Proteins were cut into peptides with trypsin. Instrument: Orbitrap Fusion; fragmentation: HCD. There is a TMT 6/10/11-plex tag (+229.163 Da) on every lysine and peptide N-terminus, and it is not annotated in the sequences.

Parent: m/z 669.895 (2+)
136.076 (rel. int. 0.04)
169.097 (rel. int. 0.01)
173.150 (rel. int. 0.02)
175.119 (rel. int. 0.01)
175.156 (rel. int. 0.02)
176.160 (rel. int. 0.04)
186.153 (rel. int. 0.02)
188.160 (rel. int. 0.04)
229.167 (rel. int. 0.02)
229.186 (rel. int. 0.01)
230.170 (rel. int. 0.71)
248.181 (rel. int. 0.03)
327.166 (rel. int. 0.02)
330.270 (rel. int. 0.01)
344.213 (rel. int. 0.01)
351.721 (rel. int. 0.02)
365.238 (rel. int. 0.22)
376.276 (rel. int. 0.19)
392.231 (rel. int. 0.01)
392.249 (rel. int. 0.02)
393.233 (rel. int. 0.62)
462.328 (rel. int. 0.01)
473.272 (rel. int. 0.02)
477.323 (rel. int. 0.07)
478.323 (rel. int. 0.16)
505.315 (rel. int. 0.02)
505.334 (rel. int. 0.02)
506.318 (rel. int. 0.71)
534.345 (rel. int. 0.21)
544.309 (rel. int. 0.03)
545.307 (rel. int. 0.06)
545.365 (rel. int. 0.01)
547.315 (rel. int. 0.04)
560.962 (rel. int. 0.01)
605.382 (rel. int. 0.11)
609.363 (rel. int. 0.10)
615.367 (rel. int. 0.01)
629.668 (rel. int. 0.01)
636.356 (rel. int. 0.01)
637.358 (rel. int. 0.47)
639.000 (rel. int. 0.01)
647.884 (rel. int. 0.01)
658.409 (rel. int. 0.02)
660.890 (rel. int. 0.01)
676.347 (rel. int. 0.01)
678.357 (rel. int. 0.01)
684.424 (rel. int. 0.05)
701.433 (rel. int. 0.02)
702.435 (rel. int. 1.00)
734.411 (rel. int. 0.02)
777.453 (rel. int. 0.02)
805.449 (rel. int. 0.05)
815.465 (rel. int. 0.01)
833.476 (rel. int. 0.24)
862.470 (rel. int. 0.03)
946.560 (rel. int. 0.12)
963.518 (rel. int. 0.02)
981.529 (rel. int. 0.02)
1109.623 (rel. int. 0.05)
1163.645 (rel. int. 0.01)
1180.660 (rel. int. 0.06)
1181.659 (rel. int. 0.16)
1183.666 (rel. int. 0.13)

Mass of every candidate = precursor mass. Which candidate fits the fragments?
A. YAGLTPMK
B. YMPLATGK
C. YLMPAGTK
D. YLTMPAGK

Choice C (YLMPAGTK).

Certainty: 99%
Matched peaks:
702.435 → y5
230.170 → intact tag
506.318 → b2
393.233 → b1
637.358 → b3
833.476 → y6
365.238 → a1
534.345 → y3
376.276 → y1
478.323 → a2
946.560 → y7
605.382 → y4
609.363 → a3
477.323 → y2
684.424 → y5-H2O
805.449 → b5
136.076 → imm(Y)
862.470 → b6
963.518 → b7
351.721 → y5++
777.453 → a5
327.166 → internal PAGT
734.411 → b4
660.890 → precursor-H2O++
815.465 → y6-H2O
169.097 → internal PA